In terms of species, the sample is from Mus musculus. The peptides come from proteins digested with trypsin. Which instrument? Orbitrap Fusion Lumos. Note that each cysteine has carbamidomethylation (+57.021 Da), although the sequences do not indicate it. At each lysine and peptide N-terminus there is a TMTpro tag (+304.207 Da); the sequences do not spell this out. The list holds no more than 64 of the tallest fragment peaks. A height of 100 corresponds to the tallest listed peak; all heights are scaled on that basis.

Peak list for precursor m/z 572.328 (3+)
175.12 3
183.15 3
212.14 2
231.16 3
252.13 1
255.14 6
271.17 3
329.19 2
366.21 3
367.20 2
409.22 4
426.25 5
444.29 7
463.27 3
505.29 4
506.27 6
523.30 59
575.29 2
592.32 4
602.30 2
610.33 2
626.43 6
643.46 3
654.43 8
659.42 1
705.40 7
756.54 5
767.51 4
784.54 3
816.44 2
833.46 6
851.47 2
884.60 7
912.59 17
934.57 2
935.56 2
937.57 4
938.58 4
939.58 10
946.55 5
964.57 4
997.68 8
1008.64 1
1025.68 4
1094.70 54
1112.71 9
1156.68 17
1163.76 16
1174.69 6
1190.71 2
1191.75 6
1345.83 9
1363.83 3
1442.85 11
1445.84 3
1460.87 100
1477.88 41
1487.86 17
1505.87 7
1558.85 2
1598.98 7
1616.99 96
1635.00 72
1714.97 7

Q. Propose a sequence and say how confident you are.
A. RPILQLS(ph)PPGPR (confident)

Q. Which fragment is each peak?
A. 175.12 = y1, 329.19 = y3, 426.25 = y4, 523.30 = y5, 231.16 = b1^2, 784.54 = b4, 912.59 = b5, 1025.68 = b6, 255.14 = y2-17, 409.22 = y4-17, 506.27 = y5-17, 592.32 = y6-98, 705.40 = y7-98, 833.46 = y8-98, 946.55 = y9-98, 1156.68 = y11-98, 271.17 = b2-17^2, 654.43 = b3-17, 767.51 = b4-17, 1094.70 = b7-98, 1191.75 = b8-98, 1345.83 = b10-98, 643.46 = a3, 756.54 = a4, 884.60 = a5, 997.68 = a6, 1714.97 = precursor, 252.13 = PPG internal